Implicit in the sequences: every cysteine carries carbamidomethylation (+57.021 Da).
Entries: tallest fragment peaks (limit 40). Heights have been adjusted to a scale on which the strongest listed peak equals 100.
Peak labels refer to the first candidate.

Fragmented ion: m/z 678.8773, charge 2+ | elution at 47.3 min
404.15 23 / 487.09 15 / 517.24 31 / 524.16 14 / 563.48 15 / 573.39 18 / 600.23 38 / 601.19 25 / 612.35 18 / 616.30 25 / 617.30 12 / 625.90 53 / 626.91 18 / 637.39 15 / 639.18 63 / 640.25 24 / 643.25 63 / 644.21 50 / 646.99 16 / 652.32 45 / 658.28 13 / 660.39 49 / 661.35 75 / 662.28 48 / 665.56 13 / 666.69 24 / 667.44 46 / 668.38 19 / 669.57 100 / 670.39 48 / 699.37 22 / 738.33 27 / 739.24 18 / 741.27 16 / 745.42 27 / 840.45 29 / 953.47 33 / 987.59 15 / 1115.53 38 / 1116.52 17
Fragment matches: 404.15 -> y3 +TQR, 517.24 -> y4 +I, 616.30 -> y5 +V, 745.42 -> y6 +E, 987.59 -> y8 +EL, 1115.53 -> y9 +Q, 612.35 -> b5, 741.27 -> b6 +E, 953.47 -> b8 +VI, 840.45 -> b7 or y7-H2O, 669.57 -> parent-H2O++, 617.30 -> y5 13C, 1116.52 -> y9 13C
First choice: LQQELEVITQR (99%)
Molecular formula: C58H101N17O20 | Monoisotopic mass: 1355.7409 Da | Precursor error: -0.6 ppm | Explained intensity: 31% | Bonds covered: 6 of 10 | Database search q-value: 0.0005 | Measured neutral mass: 1355.740 Da | Stretches of unproven order: L1-Q2, E4-L5, T9-R11

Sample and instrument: Proteins were cut into peptides with trypsin. MS2 fragmentation method: CID. Fragments were measured at unit resolution, so match them within 0.5 m/z.